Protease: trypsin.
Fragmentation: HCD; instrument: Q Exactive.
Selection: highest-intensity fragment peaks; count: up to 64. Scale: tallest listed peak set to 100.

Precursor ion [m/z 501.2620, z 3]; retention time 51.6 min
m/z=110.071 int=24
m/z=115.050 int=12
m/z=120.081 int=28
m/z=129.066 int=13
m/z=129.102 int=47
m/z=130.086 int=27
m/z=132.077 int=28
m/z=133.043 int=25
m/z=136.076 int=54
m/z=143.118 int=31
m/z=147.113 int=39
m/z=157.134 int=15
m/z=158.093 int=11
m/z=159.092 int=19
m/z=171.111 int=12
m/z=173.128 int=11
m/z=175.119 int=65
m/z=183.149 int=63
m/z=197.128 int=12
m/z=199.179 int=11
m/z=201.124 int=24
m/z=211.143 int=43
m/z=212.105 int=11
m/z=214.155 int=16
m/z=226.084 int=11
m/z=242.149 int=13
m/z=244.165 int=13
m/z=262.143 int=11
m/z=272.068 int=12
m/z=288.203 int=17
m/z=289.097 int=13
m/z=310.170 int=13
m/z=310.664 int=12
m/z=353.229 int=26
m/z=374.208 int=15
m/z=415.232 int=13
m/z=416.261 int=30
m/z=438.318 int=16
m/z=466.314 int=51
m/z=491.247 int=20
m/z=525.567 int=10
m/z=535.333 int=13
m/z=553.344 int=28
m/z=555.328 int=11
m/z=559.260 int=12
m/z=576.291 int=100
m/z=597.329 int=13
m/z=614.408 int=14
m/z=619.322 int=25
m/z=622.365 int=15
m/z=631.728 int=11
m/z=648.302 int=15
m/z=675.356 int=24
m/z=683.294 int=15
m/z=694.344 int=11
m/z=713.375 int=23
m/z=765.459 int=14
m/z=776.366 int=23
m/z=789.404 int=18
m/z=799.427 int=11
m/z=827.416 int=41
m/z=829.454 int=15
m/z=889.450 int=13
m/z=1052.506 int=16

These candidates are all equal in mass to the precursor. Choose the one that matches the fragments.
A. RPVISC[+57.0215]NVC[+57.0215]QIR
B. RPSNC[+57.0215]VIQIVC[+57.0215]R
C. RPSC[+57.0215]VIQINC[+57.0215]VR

Answer: A

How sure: 99%
Assignments: 175.119 (y1); 288.203 (y2); 416.261 (y3); 576.291 (y4); 675.356 (y5); 789.404 (y6); 353.229 (b3); 466.314 (b4); 553.344 (b5); 713.375 (b6); 827.416 (b7); 158.093 (y1-17); 559.260 (y4-17); 535.333 (b5-18); 438.318 (a4); 799.427 (a7); 133.043 (imm. C(cam))